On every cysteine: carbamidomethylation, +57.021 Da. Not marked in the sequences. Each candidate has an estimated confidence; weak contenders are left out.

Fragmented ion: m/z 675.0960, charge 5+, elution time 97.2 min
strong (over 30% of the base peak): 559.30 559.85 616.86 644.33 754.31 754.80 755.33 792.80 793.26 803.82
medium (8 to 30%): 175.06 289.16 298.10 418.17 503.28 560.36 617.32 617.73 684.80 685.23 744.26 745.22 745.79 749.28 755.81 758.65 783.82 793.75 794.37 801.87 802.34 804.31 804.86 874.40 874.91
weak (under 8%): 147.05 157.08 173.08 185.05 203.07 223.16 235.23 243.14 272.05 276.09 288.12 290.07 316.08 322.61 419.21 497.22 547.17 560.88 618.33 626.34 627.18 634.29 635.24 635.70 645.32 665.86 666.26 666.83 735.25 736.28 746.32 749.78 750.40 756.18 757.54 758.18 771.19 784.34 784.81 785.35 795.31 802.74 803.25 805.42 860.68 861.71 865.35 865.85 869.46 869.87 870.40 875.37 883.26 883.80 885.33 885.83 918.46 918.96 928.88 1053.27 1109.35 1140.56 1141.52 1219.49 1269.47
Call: DSIESSSHEHGTTFSYVCDDGFRIPEENR (99%)
Mods: only the fixed ones; Elemental formula: C141H207N41O54S; Error: +0.1 ppm; Cleavages seen: 14 of 28; Measured neutral mass: 3370.444 Da
Annotation: 175.06 is y1 or a2, 185.05 is b2-H2O, 203.07 is b2, 288.12 is a3, 289.16 is y2, 298.10 is b3-H2O, 316.08 is b3, 418.17 is y3, 547.17 is y4, 559.30 is y9++, 616.86 is y10++, 626.34 is y5-H2O, 644.33 is y5, 645.32 is y5 isotope, 685.23 is b13++, 749.28 is b14-H2O++ or y19-H2O+++, 754.31 is y12++, 758.65 is b14++, 792.80 is b15-H2O++, 801.87 is b15++, 803.82 is y13++, 874.40 is b16-H2O++, 928.88 is y15++, 1109.35 is b10

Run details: Sample source (organism): Mus musculus. Protease: trypsin. Fragment m/z values are accurate only to about 0.5.